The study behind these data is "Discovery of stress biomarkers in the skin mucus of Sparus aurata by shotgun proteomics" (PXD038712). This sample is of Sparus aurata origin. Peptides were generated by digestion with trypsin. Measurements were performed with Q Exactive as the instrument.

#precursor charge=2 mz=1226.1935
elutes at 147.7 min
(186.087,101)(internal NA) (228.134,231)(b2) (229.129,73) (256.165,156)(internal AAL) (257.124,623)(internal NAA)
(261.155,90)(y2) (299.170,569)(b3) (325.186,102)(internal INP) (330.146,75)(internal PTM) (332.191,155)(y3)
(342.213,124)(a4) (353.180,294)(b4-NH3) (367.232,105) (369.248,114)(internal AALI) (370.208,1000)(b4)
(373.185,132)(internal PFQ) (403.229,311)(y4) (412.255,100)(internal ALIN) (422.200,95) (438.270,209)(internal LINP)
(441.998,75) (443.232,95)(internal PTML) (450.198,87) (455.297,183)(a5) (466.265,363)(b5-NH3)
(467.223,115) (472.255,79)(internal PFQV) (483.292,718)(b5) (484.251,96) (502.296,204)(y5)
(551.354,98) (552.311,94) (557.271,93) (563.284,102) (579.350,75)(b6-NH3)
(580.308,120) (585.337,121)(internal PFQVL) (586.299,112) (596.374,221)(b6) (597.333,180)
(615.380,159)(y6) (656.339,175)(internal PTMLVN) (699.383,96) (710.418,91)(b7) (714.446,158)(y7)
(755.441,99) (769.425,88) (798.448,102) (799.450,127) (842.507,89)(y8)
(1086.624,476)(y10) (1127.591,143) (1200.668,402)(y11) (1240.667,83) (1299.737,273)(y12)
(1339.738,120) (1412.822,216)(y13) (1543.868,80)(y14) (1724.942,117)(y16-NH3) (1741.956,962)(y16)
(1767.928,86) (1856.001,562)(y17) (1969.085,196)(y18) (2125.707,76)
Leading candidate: INAALINPTMLVNPFQVLVAANK - 0.98
Calculated monoisotopic mass: 2450.3719 Da | Mass error: +0.2 ppm | Matched intensity: 81% | Backbone bonds with an ion: 18 of 22 | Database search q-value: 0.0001 | Protein match: EKC/KEOPS complex subunit TPRKB (tprkb, A0A671YSS6) | Location: 98-120 | Neutral mass: 2450.372 Da | Residues the ladder does not order: I1-N2, P8-T9, P14-F15, N22-K23